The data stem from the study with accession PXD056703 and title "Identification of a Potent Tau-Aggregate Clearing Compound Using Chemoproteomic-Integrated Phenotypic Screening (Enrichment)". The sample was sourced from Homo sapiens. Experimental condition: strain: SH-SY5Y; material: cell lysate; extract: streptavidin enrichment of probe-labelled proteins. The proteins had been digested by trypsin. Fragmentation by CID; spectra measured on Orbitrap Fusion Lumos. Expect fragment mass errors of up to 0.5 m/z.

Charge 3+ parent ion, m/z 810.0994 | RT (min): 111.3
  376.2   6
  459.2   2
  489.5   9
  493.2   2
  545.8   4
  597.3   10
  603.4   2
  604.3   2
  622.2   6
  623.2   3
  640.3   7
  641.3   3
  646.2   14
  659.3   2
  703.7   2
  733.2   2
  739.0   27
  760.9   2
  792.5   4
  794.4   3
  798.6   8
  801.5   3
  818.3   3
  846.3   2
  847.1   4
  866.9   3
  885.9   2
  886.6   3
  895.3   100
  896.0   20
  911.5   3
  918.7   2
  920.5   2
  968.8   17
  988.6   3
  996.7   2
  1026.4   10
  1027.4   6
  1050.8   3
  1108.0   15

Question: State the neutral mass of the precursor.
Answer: 2427.276 Da [(m/z − 1.00728) × 3].

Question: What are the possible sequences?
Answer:
- TLYDFPGNDAEDLPFK[+229.1629]K[+229.1629], probability 99%

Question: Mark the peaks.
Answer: y1 at 376.2 | y4²⁺ at 489.5 | b4 at 493.2 | y12³⁺ at 597.3 | b5-H2O at 622.2 | b5-H2O isotope at 623.2 | b5 at 640.3 | b5 isotope at 641.3 | y13³⁺ at 646.2 | y15³⁺ at 739.0 | b7 at 794.4 | y12²⁺ at 895.3 | y13²⁺ at 968.8 | y14²⁺ at 1026.4 | y15²⁺ at 1108.0

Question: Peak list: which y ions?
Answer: y1, y4, y12, y13, y14 and y15.

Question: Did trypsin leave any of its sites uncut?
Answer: Cleavage did not occur after K16; the total is 1.

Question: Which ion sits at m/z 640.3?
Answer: That peak, m/z 640.3, is b5: the first 5 residues (TLYDF), charge 1+.